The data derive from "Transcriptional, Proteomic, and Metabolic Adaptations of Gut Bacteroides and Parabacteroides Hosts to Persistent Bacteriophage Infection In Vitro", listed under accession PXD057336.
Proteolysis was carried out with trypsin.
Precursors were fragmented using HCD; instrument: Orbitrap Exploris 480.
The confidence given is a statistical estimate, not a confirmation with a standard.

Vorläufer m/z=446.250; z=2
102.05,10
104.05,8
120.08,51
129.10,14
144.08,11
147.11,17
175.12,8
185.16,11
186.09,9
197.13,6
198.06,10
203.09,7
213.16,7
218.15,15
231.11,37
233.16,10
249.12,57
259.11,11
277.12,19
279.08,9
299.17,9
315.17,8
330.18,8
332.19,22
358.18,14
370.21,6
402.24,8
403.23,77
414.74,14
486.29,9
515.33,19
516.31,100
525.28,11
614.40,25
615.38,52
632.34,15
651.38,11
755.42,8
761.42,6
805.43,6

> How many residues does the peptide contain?
Peptide length = 8 residues.

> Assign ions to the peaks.
a(1) (102.05), immonium F (120.08), y(1)-18 (129.10), y(1) (147.11), int. VL-28 (185.16), int. AN (186.09), int. VL (213.16), y(2) (218.15), a(2) (249.12), b(2)-18 (259.11), b(2) (277.12), int. LAN (299.17), y(3)-17 (315.17), y(3) (332.19), b(3)-18 (358.18), int. LANA (370.21), y(4) (403.23), y(5) (516.31), y(6) (615.38)

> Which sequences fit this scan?
1. EFVLANAK	confident, 99%

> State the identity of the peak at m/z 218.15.
The annotation at m/z 218.15 is y(2), which stands for the last 2 residues (AK), charge 1+.

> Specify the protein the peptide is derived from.
DUF4988 domain-containing protein (DWX27_08200, A0A412P9Z9, Bacteroides intestinalis), residues 346 to 353 (not unique: other genes encoding it, 3).